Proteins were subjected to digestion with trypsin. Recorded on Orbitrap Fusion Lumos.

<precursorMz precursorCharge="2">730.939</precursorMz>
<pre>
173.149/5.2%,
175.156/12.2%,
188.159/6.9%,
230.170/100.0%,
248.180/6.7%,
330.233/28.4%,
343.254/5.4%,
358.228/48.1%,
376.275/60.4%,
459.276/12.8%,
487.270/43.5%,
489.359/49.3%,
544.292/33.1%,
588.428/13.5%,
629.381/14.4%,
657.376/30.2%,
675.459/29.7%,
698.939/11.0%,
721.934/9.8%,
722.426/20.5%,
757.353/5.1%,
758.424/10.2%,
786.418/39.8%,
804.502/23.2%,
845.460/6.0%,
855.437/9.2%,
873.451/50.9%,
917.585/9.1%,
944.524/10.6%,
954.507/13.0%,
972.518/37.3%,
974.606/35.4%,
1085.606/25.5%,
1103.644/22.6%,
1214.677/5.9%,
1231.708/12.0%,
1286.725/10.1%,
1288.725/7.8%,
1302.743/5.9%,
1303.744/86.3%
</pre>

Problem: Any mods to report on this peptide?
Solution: The answer is yes: a TMT 6/10/11-plex tag on the N-terminus and a TMT 6/10/11-plex tag on K9.

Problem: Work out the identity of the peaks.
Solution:
mz,ion
376.275,y1 +K(+229.16)
489.359,y2 +L
588.428,y3 +V
675.459,y4 +S
804.502,y5 +E
917.585,y6 +L
974.606,y7 +G
1103.644,y8 +E
358.228,b1 +(+229.16)-Q
487.270,b2 +E
544.292,b3 +G
657.376,b4 +L
786.418,b5 +E
873.451,b6 +S
972.518,b7 +V
1085.606,b8 +L
855.437,b6-H2O
954.507,b7-H2O
330.233,a1
459.276,a2
629.381,a4
758.424,a5
845.460,a6
944.524,a7
721.934,precursor-H2O++
722.426,precursor-NH3++
230.170,tag ion

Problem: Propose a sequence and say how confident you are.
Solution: (+229.16)-QEGLESVLK(+229.16)
P(correct): 99%

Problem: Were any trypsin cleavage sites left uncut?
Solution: Zero.

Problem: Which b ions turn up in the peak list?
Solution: b1, b2, b3, b4, b5, b6, b7 and b8.